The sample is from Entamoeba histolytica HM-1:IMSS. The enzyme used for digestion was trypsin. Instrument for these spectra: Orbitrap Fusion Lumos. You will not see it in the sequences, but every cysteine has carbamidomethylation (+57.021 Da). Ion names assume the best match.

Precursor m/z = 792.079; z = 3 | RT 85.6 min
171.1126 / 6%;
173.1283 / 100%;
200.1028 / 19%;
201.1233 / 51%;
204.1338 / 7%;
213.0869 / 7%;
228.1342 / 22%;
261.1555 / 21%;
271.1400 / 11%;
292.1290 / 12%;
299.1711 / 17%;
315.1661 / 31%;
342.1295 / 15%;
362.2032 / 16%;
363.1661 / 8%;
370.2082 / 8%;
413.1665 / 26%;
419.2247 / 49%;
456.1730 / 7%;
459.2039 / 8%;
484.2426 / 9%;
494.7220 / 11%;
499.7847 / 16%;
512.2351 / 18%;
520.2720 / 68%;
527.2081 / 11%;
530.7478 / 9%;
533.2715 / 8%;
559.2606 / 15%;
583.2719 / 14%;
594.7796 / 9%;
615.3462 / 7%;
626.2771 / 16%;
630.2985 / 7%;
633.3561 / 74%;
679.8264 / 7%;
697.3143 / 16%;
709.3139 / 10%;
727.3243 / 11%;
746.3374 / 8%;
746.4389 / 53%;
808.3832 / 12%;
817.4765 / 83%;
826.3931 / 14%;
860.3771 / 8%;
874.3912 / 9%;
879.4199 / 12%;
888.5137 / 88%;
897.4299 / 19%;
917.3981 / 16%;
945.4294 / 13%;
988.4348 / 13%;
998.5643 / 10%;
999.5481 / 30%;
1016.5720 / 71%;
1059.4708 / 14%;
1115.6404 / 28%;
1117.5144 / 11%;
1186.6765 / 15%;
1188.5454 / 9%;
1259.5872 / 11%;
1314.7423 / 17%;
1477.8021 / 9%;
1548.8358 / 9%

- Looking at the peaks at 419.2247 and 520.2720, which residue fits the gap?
  Difference 101.0473, in line with threonine (T) (residue mass 101.0477).

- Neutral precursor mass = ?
  Using (m/z − 1.00728) × 3, the mass is 2373.215 Da.

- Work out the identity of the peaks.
  y2 at 204.1338 | y3 at 261.1555 | y4 at 362.2032 | y5 at 419.2247 | y6 at 520.2720 | y7 at 633.3561 | y8 at 746.4389 | y9 at 817.4765 | y10 at 888.5137 | y11 at 1016.5720 | y12 at 1115.6404 | y13 at 1186.6765 | y15 at 1314.7423 | y16 at 1477.8021 | y17 at 1548.8358 | b2 at 201.1233 | b3 at 315.1661 | b7 at 727.3243 | b8 at 826.3931 | b9 at 897.4299 | b11 at 1117.5144 | b12 at 1188.5454 | b13 at 1259.5872 | y7-H2O at 615.3462 | y11-H2O at 998.5643 | y11-NH3 at 999.5481 | y11-H2O++ at 499.7847 | b7-H2O at 709.3139 | b8-H2O at 808.3832 | b9-H2O at 879.4199 | a2 at 173.1283 | int AV at 171.1126 | int QA at 200.1028 | int PD at 213.0869 | int IN at 228.1342 | int QAA at 271.1400 | int AYG at 292.1290 | int AVQ at 299.1711 | int PDE at 342.1295 | int AYGA at 363.1661 | int AAVQ at 370.2082 | int PDEA at 413.1665 | int NPDE at 456.1730 | int PDEAV at 512.2351 | int PDEAVA at 583.2719

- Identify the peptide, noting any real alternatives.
  SINPDEAVAYGAAVQAAILTGTGGK
P(correct): 0.99